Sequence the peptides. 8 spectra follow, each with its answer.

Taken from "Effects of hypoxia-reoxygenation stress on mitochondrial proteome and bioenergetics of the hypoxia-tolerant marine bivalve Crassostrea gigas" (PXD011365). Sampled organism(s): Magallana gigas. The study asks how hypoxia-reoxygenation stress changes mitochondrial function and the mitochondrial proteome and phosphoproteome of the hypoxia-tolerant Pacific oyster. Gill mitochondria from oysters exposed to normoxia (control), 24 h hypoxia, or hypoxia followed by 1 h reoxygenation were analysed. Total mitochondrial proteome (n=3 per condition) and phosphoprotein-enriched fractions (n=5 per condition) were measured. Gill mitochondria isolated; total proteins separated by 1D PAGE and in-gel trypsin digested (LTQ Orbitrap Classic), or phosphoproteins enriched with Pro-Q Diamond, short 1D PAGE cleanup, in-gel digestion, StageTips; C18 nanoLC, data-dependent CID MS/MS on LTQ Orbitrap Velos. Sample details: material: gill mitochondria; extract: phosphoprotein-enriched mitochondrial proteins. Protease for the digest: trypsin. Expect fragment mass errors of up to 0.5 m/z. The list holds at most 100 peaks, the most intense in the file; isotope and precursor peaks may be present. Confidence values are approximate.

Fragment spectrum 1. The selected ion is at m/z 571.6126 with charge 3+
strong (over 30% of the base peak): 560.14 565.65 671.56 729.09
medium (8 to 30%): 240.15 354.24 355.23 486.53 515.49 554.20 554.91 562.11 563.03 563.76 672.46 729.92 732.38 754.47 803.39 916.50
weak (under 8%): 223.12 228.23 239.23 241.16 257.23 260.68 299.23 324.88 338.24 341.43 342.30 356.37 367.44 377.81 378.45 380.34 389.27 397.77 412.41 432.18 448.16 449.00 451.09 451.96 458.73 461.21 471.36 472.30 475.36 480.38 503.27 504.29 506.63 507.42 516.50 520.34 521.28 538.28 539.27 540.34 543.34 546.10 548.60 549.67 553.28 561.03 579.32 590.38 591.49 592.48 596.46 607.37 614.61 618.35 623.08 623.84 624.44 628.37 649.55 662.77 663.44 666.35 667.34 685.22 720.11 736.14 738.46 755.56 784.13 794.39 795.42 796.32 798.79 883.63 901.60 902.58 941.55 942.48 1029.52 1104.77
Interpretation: QQDPSQQFYSTQKK, very high
Annotated peaks: 591.49 [y5] | 754.47 [y6] | 901.60 [y7] | 515.49 [y8++] | 623.08 [y10++] | 671.56 [y11++] | 729.09 [y12++] | 562.11 [b9++] | 240.15 [b2-NH3] | 354.24 [b3-H2O] | 355.23 [b3-NH3] | 538.28 [b5-H2O] | 539.27 [b5-NH3] | 666.35 [b6-H2O] | 486.53 [y12+++ or y4-H2O] | 565.65 [p-H2O+++] | 356.37 [b3-NH3 iso1] | 592.48 [y5 iso1] | 667.34 [b6-H2O iso1] | 755.56 [y6 iso1] | 902.58 [y7 iso1]

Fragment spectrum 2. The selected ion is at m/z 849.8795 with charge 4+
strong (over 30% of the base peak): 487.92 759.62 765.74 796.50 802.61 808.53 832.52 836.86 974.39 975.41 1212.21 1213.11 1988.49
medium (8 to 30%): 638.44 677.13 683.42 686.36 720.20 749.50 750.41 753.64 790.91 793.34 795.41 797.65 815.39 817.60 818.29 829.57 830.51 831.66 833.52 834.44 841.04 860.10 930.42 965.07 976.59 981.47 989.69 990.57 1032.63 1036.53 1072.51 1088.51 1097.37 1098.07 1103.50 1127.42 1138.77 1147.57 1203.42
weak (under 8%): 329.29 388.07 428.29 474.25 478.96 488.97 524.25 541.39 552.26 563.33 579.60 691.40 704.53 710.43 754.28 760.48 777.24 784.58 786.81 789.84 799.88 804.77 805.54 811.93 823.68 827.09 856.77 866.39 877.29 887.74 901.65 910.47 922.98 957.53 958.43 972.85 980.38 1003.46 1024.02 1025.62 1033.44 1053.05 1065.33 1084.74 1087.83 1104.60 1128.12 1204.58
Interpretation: EGTYTEKHEVDTAQETGTSQTEPQNENTSGK, very high
Annotated peaks: 749.50 [y7] | 877.29 [y8] | 974.39 [y9] | 487.92 [y9++] | 1103.50 [y10] | 710.43 [y13++] | 552.26 [b5] | 795.41 [b14++] | 860.10 [b15++] | 910.47 [b16++] | 989.69 [b18++] | 1097.37 [b20++] | 1147.57 [b21++] | 765.74 [b21+++] | 1212.21 [b22++] | 808.53 [b22+++] | 841.04 [b23+++] | 1024.02 [b19-H2O++] | 1138.77 [b21-H2O++] | 524.25 [a5] | 1203.42 [b22-H2O++ or b22-NH3++] | 750.41 [y7 iso1] | 975.41 [y9 iso1] | 1104.60 [y10 iso1]

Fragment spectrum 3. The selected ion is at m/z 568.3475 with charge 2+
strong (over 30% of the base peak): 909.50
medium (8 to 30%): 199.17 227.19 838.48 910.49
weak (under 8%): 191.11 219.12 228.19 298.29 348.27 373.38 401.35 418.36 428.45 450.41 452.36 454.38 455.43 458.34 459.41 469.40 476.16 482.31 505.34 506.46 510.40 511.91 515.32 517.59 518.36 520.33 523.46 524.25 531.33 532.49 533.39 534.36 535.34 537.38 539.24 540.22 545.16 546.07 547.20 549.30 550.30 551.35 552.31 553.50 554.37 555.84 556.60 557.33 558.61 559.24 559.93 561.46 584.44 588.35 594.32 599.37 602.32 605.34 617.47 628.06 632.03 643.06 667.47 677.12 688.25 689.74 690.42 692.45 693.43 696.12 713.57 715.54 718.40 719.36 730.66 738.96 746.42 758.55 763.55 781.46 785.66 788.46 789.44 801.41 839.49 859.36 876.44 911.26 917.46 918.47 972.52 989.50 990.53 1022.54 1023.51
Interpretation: ILAGNFFLLK, very high
Annotated peaks: 520.33 [y4] | 667.47 [y5] | 781.46 [y6] | 838.48 [y7] | 909.50 [y8] | 455.43 [y8++] | 1022.54 [y9] | 511.91 [y9++] | 227.19 [b2] | 298.29 [b3] | 989.50 [b9] | 199.17 [a2] | 839.49 [y7 iso1] | 910.49 [y8 iso1] | 990.53 [b9 iso1] | 1023.51 [y9 iso1]

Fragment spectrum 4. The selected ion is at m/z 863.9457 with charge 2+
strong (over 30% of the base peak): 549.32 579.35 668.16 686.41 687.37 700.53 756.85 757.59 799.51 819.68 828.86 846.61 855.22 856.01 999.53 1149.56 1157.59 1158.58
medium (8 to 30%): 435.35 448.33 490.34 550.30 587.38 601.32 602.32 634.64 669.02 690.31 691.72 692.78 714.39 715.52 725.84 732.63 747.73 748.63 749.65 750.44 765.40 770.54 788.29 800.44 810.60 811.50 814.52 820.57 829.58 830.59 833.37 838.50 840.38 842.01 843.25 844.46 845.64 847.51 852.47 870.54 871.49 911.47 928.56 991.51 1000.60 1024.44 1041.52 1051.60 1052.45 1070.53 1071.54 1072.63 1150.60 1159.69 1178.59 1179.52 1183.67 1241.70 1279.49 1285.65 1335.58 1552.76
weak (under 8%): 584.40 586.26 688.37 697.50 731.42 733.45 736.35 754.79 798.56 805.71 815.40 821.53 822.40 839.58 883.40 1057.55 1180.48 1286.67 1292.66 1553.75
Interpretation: VDLNQSAEAIHNFIR, very high
Annotated peaks: 435.35 [y3] | 549.32 [y4] | 686.41 [y5] | 799.51 [y6] | 870.54 [y7] | 999.53 [y8] | 1070.53 [y9] | 1157.59 [y10] | 579.35 [y10++] | 1285.65 [y11] | 700.53 [y12++] | 756.85 [y13++] | 814.52 [y14++] | 928.56 [b9] | 1041.52 [b10] | 1178.59 [b11] | 1292.66 [b12] | 1552.76 [b14] | 840.38 [b8-NH3] | 911.47 [b9-NH3] | 1024.44 [b10-NH3] | 855.22 [p-H2O++] | 550.30 [y4 iso1] | 687.37 [y5 iso1] | 800.44 [y6 iso1] | 871.49 [y7 iso1] | 1000.60 [y8 iso1] | 1071.54 [y9 iso1] | 1158.58 [y10 iso1] | 1179.52 [b11 iso1] | 1286.67 [y11 iso1] | 1553.75 [b14 iso1]

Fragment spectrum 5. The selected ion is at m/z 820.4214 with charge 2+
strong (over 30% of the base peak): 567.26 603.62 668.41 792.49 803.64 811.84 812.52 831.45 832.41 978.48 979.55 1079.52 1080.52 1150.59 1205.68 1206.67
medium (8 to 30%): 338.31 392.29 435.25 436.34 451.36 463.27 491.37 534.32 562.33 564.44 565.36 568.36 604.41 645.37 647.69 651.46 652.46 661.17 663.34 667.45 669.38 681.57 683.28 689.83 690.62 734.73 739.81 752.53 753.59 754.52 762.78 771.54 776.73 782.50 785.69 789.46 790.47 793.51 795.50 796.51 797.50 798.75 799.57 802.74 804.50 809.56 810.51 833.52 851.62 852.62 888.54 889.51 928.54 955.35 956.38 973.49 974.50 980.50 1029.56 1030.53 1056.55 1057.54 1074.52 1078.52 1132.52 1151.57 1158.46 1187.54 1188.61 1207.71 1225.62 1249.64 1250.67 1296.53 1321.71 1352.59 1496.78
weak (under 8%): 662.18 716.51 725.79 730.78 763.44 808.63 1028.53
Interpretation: ATFDPEQVTSLLYR, very high
Annotated peaks: 338.31 [y2] | 451.36 [y3] | 564.44 [y4] | 651.46 [y5] | 752.53 [y6] | 851.62 [y7] | 979.55 [y8] | 1205.68 [y10] | 603.62 [y10++] | 435.25 [b4] | 789.46 [b7] | 888.54 [b8] | 661.17 [b6 or y11++] | 811.84 [p-H2O++] | 652.46 [y5 iso1] | 790.47 [b7 iso1] | 889.51 [b8 iso1] | 980.50 [y8 iso1]

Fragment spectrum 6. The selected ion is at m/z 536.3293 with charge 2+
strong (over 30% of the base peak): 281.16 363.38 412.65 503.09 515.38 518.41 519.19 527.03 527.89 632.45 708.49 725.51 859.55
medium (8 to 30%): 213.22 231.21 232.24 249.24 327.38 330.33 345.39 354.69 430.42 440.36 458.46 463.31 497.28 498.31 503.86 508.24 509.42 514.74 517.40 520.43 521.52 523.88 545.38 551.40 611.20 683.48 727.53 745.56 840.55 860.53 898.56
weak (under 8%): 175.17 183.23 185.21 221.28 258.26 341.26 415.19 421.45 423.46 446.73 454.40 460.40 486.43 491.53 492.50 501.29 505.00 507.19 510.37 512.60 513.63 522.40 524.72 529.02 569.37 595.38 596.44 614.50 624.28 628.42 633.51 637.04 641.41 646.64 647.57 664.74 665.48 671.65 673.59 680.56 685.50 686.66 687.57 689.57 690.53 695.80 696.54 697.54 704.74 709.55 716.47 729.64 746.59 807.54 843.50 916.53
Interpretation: IVNISSLLGR, very high
Annotated peaks: 175.17 [y1] | 232.24 [y2] | 345.39 [y3] | 458.46 [y4] | 545.38 [y5] | 632.45 [y6] | 745.56 [y7] | 859.55 [y8] | 430.42 [y8++] | 213.22 [b2] | 440.36 [b4] | 727.53 [b7] | 840.55 [b8] | 509.42 [b5-H2O] | 596.44 [b6-H2O] | 185.21 [a2] | 327.38 [b3 or y3-H2O] | 633.51 [y6 iso1] | 746.59 [y7 iso1] | 860.53 [y8 iso1]

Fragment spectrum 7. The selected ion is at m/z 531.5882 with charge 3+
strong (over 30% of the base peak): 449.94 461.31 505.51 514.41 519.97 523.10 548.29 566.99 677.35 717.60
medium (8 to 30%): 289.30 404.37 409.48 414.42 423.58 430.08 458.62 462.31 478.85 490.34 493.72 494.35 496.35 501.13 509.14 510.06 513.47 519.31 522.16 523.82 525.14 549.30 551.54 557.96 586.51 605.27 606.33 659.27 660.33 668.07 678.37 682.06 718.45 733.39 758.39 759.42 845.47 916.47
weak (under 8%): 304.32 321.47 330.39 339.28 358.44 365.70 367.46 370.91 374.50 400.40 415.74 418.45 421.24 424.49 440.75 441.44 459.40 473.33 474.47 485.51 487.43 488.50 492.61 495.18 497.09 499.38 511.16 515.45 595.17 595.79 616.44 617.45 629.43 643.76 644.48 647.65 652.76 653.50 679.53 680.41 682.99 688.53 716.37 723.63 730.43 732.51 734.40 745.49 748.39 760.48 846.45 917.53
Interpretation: KGLSAATESAESGDNR, very high
Annotated peaks: 289.30 [y2] | 404.37 [y3] | 461.31 [y4] | 548.29 [y5] | 677.35 [y6] | 748.39 [y7] | 629.43 [b7] | 758.39 [b8] | 845.47 [b9] | 423.58 [b9++] | 916.47 [b10] | 523.10 [b11++] | 566.99 [b12++] | 414.42 [b9-H2O++] | 449.94 [b10-H2O++] | 514.41 [b11-H2O++] | 557.96 [b12-H2O++] | 586.51 [b13-H2O++] | 462.31 [y4 iso1] | 549.30 [y5 iso1] | 678.37 [y6 iso1] | 846.45 [b9 iso1] | 917.53 [b10 iso1]

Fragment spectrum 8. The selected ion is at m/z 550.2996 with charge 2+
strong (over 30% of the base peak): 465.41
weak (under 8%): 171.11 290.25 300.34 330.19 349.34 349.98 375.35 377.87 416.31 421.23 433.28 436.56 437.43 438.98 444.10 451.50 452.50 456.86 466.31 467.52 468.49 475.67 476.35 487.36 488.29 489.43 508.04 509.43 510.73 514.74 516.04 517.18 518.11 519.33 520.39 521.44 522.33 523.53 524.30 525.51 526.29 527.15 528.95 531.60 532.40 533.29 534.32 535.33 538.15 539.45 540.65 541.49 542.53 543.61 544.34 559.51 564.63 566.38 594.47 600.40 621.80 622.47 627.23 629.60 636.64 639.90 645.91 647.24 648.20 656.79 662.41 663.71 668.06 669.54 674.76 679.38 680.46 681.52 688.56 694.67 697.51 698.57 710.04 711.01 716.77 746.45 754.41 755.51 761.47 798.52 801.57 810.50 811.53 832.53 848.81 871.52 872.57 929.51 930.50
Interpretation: AVPANILMDR, high
Annotated peaks: 929.51 [y8] | 465.41 [y8++] | 930.50 [y8 iso1]